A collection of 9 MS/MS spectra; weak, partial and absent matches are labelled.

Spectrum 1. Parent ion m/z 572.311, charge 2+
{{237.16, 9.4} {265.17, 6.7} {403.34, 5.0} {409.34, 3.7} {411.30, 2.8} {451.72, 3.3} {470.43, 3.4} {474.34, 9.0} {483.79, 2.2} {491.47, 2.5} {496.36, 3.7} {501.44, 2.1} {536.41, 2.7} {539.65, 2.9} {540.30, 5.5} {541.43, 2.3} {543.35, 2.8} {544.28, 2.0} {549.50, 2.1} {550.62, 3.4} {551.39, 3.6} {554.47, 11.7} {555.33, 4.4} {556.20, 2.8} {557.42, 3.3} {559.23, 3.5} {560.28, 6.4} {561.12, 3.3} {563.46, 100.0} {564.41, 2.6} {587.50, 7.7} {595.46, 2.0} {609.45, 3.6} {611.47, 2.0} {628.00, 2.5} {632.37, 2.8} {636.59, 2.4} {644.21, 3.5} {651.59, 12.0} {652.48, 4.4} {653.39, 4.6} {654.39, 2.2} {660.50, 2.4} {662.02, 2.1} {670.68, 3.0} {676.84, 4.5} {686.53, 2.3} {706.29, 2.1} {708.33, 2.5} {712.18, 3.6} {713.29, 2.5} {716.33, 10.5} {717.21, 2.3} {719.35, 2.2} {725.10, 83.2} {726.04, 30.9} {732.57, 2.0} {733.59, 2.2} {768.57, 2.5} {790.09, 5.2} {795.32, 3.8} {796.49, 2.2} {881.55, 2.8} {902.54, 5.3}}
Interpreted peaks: 403.34: y4, 411.30: b3-NH3, 474.34: y5, 540.30: b4-NH3, 541.43: b4-NH3 iso1, 557.42: b4, 563.46: parent-H2O++, 587.50: y6, 653.39: b5-NH3, 654.39: b5-NH3 iso1, 716.33: y7, 717.21: y7 iso1, 902.54: y8
Proposed peptide: QLWELAAQGK 99%
Modified residues: none

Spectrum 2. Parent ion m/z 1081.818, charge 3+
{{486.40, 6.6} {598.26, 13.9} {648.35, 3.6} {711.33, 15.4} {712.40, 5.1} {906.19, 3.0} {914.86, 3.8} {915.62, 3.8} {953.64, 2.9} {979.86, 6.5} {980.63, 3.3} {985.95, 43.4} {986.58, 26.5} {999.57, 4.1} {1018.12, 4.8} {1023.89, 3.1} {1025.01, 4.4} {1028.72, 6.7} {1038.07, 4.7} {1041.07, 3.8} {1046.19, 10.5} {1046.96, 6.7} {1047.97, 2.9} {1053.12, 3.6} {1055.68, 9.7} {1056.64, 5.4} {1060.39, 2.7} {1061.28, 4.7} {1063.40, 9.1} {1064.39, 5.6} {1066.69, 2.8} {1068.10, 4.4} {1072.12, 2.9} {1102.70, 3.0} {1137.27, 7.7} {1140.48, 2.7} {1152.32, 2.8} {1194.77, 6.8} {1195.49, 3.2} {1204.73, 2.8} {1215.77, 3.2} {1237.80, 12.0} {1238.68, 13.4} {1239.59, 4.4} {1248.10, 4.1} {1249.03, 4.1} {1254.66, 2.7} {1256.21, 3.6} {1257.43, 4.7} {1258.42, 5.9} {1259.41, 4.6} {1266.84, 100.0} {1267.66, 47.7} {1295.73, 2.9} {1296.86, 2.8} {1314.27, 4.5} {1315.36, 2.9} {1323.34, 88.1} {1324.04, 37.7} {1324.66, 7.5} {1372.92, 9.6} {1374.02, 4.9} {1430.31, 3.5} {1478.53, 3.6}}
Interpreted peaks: 486.40: y4, 598.26: b6, 711.33: b7, 712.40: b7 iso1, 986.58: y27+++, 999.57: y18++, 1055.68: y19++, 1238.68: y22++, 1266.84: y23++, 1323.34: y24++, 1372.92: y25++, 1430.31: y26++
Proposed peptide: DGDPNVIGSDYIN(deam)ANFITMDEDSSADPNKK 45% / DGDPNVIGSDYINANFITMDEDSSADPNKK selected as M+1 25% / DGDPNVIGSDYINAN(deam)FITMDEDSSADPNKK 15%

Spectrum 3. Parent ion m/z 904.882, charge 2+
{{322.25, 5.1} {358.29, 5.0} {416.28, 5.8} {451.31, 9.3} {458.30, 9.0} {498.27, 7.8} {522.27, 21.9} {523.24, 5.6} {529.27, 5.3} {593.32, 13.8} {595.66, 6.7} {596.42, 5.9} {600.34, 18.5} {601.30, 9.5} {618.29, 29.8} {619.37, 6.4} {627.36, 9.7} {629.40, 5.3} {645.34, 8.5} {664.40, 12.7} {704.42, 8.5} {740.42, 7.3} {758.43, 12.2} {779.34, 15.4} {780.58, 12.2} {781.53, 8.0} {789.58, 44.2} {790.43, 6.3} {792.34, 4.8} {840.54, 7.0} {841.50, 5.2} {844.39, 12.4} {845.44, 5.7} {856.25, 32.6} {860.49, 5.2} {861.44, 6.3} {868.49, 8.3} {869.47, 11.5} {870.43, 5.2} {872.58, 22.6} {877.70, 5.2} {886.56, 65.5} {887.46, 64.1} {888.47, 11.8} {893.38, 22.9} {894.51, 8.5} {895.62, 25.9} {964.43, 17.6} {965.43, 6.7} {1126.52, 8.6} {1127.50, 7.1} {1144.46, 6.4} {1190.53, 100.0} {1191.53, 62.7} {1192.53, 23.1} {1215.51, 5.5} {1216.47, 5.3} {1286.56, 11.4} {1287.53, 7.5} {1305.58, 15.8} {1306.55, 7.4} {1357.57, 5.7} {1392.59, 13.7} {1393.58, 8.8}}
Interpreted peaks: 322.25: y2, 416.28: b4, 451.31: y3, 522.27: y4, 523.24: y4 iso1, 593.32: y5, 600.34: b6-H2O, 618.29: b6, 619.37: b6 iso1, 664.40: y6, 779.34: y7, 789.58: y15++, 844.39: b8, 845.44: b8 iso1, 893.38: y8, 894.51: y8 iso1, 895.62: parent-H2O++, 964.43: y9, 965.43: y9 iso1, 1126.52: b11-H2O, 1144.46: b11, 1190.53: y11, 1191.53: y11 iso1, 1215.51: b12, 1216.47: b12 iso1, 1286.56: b13, 1305.58: y12, 1306.55: y12 iso1, 1357.57: b14, 1392.59: y13, 1393.58: y13 iso1
Proposed peptide: TEGQSDPEANDAAAEM(ox)R selected as M+1 90%
Modified residues: oxidation on M16

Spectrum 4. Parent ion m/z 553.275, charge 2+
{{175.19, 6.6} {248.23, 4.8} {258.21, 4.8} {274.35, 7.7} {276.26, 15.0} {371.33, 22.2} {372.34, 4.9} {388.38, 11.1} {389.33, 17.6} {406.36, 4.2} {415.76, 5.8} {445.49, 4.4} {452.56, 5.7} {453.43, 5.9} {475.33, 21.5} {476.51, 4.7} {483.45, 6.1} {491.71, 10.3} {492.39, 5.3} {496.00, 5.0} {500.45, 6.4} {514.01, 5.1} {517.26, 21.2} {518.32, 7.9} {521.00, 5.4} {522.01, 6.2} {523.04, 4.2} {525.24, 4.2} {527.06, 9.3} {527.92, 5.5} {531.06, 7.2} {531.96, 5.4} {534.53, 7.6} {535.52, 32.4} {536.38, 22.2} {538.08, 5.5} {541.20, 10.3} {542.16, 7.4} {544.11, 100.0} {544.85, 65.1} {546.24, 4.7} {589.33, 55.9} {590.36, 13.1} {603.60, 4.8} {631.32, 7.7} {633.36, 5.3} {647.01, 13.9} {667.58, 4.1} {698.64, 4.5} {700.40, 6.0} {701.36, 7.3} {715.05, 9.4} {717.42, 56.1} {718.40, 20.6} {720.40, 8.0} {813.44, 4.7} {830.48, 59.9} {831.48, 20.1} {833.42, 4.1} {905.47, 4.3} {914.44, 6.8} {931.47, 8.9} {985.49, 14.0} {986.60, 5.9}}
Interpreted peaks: 175.19: y1, 248.23: a2, 258.21: b2-H2O, 274.35: y2, 276.26: b2, 371.33: y3-NH3 or b3-H2O, 388.38: y3, 389.33: b3, 415.76: y7++, 475.33: y4, 476.51: y4 iso1, 517.26: b4, 518.32: b4 iso1, 544.11: parent-H2O++, 589.33: y5, 590.36: y5 iso1, 631.32: b5, 701.36: b6-NH3, 717.42: y6, 718.40: b6, 813.44: y7-NH3, 830.48: y7, 831.48: y7 iso1, 931.47: b8 or y8
Proposed peptide: C(pam)TLQNSNVR 70%

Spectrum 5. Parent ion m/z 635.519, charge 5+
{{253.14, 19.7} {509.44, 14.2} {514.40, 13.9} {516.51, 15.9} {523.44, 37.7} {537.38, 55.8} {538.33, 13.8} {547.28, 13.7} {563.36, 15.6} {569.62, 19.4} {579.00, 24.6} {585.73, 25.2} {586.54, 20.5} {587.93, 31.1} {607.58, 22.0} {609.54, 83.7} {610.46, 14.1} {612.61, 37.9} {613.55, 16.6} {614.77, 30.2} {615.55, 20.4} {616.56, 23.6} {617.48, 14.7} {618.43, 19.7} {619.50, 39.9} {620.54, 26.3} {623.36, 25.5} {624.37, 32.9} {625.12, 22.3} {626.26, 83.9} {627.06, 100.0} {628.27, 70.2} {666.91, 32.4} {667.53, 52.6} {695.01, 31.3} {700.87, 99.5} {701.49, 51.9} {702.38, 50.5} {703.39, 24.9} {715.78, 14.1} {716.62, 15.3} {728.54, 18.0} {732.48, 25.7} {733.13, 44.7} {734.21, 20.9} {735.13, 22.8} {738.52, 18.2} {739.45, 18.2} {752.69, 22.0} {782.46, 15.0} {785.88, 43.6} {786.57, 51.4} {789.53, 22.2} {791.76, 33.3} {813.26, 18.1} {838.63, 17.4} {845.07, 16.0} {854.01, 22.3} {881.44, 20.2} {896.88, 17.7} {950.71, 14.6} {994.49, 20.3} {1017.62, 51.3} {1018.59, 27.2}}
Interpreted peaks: 523.44: y15+++, 537.38: b9++, 587.93: b10++, 700.87: y21+++, 791.76: b23+++, 813.26: b7 or y16++, 950.71: y19++
Proposed peptide: DMGHEKDFLTVGSMGHTSSIALGVAMQKPK selected as M+1 90%
Modified residues: none

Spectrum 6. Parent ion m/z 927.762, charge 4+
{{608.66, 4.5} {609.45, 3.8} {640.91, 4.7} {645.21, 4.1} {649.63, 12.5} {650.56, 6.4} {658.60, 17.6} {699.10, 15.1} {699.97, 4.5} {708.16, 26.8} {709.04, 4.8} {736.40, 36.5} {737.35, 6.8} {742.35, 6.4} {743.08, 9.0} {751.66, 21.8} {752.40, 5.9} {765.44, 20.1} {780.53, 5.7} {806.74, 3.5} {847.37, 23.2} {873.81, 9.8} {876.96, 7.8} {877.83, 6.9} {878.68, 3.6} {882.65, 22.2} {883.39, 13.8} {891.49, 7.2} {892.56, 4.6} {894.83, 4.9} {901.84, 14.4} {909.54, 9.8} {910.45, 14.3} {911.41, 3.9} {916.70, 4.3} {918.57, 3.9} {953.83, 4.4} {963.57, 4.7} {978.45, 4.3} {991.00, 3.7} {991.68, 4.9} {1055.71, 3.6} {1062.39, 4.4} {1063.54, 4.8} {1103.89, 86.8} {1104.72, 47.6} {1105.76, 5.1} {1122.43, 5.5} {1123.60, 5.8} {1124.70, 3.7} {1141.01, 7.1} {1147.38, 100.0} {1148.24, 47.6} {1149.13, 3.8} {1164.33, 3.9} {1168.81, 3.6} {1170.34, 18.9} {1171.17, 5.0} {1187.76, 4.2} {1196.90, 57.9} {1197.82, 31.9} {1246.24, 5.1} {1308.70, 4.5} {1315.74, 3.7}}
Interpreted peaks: 736.40: y21+++, 765.44: y22+++, 882.65: y26+++, 891.49: b9, 892.56: b9 iso1, 901.84: y27+++, 1063.54: b11, 1103.89: y21++, 1147.38: y22++, 1168.81: y11, 1170.34: b24++, 1196.90: y23++, 1246.24: y24++
Proposed peptide: KAPPPATEVN(deam)GPGVVSPQDINVGINSPVRPLPPPPAK 40% / KAPPPATEVNGPGVVSPQDINVGINSPVRPLPPPPAK selected as M+1 35% / KAPPPATEVNGPGVVSPQ(deam)DINVGINSPVRPLPPPPAK 5%
Species: Magallana gigas

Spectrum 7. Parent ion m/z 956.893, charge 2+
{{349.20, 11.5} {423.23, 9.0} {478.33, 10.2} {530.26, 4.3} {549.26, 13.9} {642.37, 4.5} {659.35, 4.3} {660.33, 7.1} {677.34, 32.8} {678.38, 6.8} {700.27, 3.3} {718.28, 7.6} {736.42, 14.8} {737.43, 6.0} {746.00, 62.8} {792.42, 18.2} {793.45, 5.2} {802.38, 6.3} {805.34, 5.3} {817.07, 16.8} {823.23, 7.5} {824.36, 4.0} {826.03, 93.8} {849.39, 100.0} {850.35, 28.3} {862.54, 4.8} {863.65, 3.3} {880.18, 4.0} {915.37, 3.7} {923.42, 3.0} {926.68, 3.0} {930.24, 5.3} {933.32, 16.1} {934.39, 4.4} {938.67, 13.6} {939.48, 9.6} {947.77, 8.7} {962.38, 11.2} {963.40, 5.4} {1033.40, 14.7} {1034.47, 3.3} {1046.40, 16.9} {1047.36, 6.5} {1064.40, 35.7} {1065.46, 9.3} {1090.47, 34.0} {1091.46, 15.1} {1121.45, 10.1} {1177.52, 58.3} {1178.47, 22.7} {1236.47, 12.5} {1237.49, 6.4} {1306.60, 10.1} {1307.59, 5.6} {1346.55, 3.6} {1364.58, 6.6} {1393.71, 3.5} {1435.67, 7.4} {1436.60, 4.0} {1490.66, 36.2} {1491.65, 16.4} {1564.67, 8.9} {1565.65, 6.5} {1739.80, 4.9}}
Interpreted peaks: 349.20: y2, 423.23: b3, 478.33: y3, 549.26: y4, 659.35: y5-H2O, 660.33: y5-NH3, 677.34: y5, 678.38: y5 iso1, 718.28: b6-H2O, 736.42: b6, 737.43: b6 iso1, 746.00: y14++, 792.42: y6, 793.45: y6 iso1, 805.34: b7-H2O, 817.07: y15-H2O++, 823.23: b7, 824.36: b7 iso1, 826.03: y15++, 849.39: y7, 850.35: y7 iso1, 880.18: b8, 923.42: a9, 933.32: b9-H2O, 947.77: parent-H2O++, 962.38: y8, 963.40: y8 iso1, 1033.40: y9, 1034.47: y9 iso1, 1046.40: b10-H2O, 1047.36: b10-H2O iso1, 1064.40: b10, 1065.46: b10 iso1, 1090.47: y10, 1091.46: y10 iso1, 1121.45: b11, 1177.52: y11, 1178.47: y11 iso1, 1236.47: b12, 1237.49: b12 iso1, 1306.60: y12, 1307.59: y12 iso1, 1346.55: b13-H2O, 1364.58: b13, 1393.71: y13, 1435.67: b14, 1436.60: b14 iso1, 1490.66: y14, 1491.65: y14 iso1, 1564.67: b15, 1565.65: b15 iso1
Proposed peptide: FDC(cam)PSESGALGDQAEC(pam)R 75%

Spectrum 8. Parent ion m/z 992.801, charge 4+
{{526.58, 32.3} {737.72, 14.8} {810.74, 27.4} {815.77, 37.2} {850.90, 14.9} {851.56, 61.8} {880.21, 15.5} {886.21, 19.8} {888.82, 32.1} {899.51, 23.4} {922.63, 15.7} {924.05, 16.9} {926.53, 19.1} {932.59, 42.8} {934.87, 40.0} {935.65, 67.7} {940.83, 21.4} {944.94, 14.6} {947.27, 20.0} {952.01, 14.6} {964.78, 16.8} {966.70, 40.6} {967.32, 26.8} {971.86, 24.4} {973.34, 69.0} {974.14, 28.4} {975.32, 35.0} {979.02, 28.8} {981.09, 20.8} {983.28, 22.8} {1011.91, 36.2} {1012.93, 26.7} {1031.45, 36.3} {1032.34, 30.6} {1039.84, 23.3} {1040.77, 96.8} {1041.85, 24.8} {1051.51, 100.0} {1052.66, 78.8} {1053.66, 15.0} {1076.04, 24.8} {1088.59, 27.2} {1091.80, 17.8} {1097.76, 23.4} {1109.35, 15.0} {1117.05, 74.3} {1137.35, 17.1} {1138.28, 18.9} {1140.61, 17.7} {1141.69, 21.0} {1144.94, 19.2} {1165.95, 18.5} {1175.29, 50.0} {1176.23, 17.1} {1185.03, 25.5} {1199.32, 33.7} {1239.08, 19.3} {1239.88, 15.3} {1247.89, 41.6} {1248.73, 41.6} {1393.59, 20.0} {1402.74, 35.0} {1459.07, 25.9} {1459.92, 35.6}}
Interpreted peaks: 526.58: y11++, 737.72: y15++, 851.56: y17++, 888.82: y27+++, 926.53: y28+++, 964.78: b20-H2O++, 973.34: b20++, 1011.91: y20++, 1040.77: y21++, 1051.51: y11, 1076.04: y33+++, 1175.29: y24++, 1402.74: b28++
Proposed peptide: LTNAELTGGTFSLSNIGVIGGTYAR(cit)PVILPPEVAIGALGK 15% / LTNAELTGGTFSLSNIGVIGGTYARPVILPPEVAIGALGK selected as M+1 5% / LTN(deam)AELTGGTFSLSNIGVIGGTYARPVILPPEVAIGALGK 5%

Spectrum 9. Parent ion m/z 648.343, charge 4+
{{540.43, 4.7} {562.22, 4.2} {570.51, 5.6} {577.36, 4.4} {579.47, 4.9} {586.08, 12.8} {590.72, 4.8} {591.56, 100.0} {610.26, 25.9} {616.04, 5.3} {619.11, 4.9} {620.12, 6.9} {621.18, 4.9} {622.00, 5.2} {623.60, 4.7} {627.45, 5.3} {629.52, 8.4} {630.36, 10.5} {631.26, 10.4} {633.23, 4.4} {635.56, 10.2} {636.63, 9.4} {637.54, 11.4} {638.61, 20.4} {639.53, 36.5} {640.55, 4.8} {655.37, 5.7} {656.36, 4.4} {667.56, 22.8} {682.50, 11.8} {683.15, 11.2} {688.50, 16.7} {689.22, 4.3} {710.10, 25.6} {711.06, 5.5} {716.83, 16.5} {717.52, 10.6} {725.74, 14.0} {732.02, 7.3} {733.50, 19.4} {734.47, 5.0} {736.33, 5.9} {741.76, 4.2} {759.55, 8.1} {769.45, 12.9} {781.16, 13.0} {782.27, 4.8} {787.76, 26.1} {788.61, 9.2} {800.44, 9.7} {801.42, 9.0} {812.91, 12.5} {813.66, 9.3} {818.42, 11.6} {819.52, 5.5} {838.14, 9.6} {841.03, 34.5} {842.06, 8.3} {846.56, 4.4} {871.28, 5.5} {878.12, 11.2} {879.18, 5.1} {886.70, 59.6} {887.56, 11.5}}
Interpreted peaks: 591.56: y15+++, 655.37: b6, 667.56: y11++, 716.83: y12++, 781.16: y13++, 800.44: b7-H2O, 818.42: b7, 819.52: b7 iso1, 838.14: y14++, 886.70: y15++
Proposed peptide: QGVLEQYPNQVSQFHHLNLLPK selected as M+1 65% / QGVLEQYPN(deam)QVSQFHHLNLLPK 15% / QGVLEQYPNQVSQFHHLN(deam)LLPK 5%
Species: Magallana gigas

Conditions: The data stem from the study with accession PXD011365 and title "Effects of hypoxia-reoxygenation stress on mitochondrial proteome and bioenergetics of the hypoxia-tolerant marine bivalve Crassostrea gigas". Sample organism: Magallana gigas. The digesting enzyme was trypsin. Fragment tolerance: 0.5 m/z.